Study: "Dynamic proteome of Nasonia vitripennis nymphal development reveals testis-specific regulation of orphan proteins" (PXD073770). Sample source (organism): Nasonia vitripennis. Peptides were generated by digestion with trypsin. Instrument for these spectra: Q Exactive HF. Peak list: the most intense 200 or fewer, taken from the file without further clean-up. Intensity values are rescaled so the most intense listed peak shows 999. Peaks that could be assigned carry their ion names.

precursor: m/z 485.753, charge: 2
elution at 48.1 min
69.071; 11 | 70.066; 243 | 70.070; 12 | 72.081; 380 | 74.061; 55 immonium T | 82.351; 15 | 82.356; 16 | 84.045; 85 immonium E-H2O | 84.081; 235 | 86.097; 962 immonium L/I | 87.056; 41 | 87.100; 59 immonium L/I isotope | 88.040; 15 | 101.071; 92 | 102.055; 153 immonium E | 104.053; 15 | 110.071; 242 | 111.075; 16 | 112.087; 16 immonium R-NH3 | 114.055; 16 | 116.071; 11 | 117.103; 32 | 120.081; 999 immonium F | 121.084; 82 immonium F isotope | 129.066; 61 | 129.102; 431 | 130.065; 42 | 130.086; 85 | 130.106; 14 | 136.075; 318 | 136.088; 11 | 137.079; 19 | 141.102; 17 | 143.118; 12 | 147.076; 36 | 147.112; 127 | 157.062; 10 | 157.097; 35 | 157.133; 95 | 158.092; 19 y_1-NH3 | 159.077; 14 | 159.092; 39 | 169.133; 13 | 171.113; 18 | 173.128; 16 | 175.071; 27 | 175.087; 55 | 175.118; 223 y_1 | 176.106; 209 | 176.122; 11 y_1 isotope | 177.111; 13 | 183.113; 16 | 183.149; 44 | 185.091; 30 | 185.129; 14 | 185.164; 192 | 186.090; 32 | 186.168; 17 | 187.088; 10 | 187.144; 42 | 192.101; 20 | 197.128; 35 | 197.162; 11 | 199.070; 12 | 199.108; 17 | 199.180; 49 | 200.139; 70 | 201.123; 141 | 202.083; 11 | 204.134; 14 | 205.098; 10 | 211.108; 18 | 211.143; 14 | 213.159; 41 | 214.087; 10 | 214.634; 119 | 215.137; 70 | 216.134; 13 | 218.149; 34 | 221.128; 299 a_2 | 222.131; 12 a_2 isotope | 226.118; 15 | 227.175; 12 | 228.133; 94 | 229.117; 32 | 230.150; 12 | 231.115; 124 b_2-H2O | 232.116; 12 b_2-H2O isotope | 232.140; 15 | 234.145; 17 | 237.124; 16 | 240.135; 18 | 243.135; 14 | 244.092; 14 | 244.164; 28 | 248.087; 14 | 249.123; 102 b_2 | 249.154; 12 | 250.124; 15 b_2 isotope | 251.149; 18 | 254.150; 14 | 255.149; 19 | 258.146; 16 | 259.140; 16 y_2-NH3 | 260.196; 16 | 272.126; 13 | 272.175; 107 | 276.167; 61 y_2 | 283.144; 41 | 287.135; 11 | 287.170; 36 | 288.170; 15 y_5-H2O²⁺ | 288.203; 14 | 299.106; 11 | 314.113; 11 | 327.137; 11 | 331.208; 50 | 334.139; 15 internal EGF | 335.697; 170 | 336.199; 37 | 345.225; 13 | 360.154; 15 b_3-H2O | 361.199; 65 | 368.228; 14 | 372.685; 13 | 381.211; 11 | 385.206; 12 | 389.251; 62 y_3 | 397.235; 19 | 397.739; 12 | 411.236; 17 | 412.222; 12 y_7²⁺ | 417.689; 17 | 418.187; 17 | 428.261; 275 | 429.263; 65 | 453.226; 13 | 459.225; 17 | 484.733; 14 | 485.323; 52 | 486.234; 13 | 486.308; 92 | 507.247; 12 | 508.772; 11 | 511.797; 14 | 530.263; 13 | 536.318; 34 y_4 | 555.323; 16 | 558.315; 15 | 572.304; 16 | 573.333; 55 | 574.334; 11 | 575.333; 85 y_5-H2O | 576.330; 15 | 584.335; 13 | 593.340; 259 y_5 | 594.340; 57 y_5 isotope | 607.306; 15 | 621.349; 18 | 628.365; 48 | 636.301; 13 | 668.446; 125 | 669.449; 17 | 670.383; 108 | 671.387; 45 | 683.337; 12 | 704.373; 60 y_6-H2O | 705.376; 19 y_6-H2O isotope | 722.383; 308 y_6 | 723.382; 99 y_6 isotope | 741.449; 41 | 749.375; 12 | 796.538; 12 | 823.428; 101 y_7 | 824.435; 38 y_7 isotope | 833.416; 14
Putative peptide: FTEGFITR
Match confidence: 99%
Modified residues: none
Intensity explained: 41%
From protein: Galectin (100118196, A0A7M7M7W6)
Residues: 64-71
Protein's organism: Nasonia vitripennis
Neutral mass: 969.491 Da